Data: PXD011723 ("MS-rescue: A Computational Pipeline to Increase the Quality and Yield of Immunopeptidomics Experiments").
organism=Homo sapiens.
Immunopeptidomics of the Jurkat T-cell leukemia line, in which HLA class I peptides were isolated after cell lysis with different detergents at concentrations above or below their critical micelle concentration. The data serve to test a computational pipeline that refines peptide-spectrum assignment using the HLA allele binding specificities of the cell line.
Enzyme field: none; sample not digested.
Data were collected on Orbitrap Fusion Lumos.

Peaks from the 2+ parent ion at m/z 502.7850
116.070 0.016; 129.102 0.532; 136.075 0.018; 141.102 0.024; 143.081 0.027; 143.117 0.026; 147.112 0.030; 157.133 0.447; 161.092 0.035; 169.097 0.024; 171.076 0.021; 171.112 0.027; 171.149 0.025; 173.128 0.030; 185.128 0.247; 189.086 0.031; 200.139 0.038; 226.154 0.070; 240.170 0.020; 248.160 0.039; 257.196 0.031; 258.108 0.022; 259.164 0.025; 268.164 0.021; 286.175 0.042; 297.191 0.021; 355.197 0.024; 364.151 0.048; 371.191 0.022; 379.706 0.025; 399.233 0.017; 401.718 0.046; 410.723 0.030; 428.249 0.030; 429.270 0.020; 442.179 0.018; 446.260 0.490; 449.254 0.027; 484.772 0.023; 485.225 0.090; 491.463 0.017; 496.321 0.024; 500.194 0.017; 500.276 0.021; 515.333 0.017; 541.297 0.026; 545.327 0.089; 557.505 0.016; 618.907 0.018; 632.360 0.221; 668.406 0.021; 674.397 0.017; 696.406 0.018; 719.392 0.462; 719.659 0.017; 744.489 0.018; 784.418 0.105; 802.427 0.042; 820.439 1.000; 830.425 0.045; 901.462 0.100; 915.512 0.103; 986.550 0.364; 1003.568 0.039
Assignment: ALTSSVPTTK
Assignment confidence: very high, 99%
Modifications: none | Calculated monoisotopic mass: 1003.5550 Da | Intensity explained: 72% | Bond coverage: 7 of 9 | Neutral mass: 1003.555 Da
Fragment matches: 129.10 y1-H2O+, 147.11 y1+, 157.13 a2+, 161.09 internal TS-CO, 171.08 internal TS-H2O, 185.13 b2+, 189.09 internal TS, 248.16 y2+, 268.16 b3-H2O+, 286.18 b3+, 355.20 b4-H2O+, 371.19 internal SSVP, 401.72 y8-H2O++, 410.72 y8++, 428.25 y4-H2O+, 446.26 y4+, 541.30 b6-H2O+, 545.33 y5+, 632.36 y6+, 719.39 y7+, 802.43 y8-H2O+, 820.44 y8+, 915.51 y9-H2O+